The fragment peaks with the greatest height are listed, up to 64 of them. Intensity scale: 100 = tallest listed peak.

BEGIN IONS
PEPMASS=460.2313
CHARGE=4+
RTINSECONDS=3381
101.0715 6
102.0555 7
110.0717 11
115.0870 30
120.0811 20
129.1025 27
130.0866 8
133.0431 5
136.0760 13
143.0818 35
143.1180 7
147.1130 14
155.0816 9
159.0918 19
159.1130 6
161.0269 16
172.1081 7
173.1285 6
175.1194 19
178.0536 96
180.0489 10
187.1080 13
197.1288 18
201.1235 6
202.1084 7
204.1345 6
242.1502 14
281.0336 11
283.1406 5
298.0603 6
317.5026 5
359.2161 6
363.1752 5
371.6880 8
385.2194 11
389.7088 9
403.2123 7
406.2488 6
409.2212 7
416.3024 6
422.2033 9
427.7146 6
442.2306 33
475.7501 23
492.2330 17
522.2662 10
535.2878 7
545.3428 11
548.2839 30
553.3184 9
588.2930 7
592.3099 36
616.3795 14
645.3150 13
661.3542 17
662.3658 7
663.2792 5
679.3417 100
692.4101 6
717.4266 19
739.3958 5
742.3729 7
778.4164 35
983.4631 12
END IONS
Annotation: {"175.1194": "y1 +R", "403.2123": "y3 +PM", "202.1084": "y3^2+", "588.2930": "y5 +QG", "645.3150": "y6 +G", "742.3729": "y7 +P", "371.6880": "y7^2+", "427.7146": "b7^2+", "983.4631": "b8 +E", "492.2330": "b8^2+", "363.1752": "y7-17^2+", "101.0715": "immonium Q", "102.0555": "immonium E", "110.0717": "immonium H", "133.0431": "immonium C(cam)"}
Best candidate: KTHLC[+57.0215]DVEIPGQGPMR
P(correct): 0.90
PTMs: carbamidomethylation on C5 | Theoretical neutral mass: 1836.8975 Da | Share of listed intensity explained: 14% | Bonds covered: 7 of 15 | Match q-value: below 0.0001 | From protein: Deaminated glutathione amidase (Nit1, Q8VDK1) | Residues the ladder does not order: K1-V7, Q12-G13, P14-M15

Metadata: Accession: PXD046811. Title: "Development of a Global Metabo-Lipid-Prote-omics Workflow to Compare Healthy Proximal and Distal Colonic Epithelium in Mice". The sample is from Mus musculus. Sample conditions: genotype: wild type; health: healthy. The peptides result from digestion with trypsin. Peptides were fragmented with HCD and the spectra were recorded on Q Exactive HF-X.